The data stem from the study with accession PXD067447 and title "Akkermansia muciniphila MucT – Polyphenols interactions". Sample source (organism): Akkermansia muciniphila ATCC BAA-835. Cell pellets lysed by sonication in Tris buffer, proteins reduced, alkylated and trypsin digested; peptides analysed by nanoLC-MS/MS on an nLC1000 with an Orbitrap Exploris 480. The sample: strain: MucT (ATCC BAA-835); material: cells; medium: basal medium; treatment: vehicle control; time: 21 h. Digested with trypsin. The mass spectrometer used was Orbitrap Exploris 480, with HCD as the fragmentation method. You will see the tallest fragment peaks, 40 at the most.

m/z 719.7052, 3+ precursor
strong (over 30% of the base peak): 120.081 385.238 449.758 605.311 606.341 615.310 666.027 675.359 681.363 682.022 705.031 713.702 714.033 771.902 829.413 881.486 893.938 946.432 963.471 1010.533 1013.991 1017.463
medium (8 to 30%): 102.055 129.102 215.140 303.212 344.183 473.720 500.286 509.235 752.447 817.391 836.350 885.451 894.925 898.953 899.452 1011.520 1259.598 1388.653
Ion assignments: E immonium 102.055, b2 215.140, y3 344.183, y6²⁺ 385.238, y7²⁺ 449.758, b8²⁺ 473.720, b4 500.286, b9²⁺ 509.235, y10²⁺ 606.341, b5 615.310, precursor-H2O³⁺ 713.702, precursor-NH3³⁺ 714.033, y6-NH3 752.447, y13²⁺ 771.902, b7 817.391, b14²⁺ 829.413, y7-NH3 881.486, y15²⁺ 893.938, b15-NH3²⁺ 898.953, b15-NH3²⁺+i 899.452, b8 946.432, y16-NH3²⁺ 963.471, y8-NH3 1010.533, y17-NH3²⁺ 1013.991, b9 1017.463, b11 1259.598, b12 1388.653
Peptide call: ITREDMAEAIEELRRPLD [99%]
Modifications: none; Molecular formula: C90H153N27O32S; Monoisotopic mass: 2156.0896 Da; Backbone bonds with an ion: 11 of 17; Source protein: 3-dehydroquinate synthase (aroB, B2URF8); Protein positions: 353-370; Measured neutral mass: 2156.094 Da; Order not fixed by the main ion series: I1-T2, M6-A7, I10-E11, L13-R14, P16-D18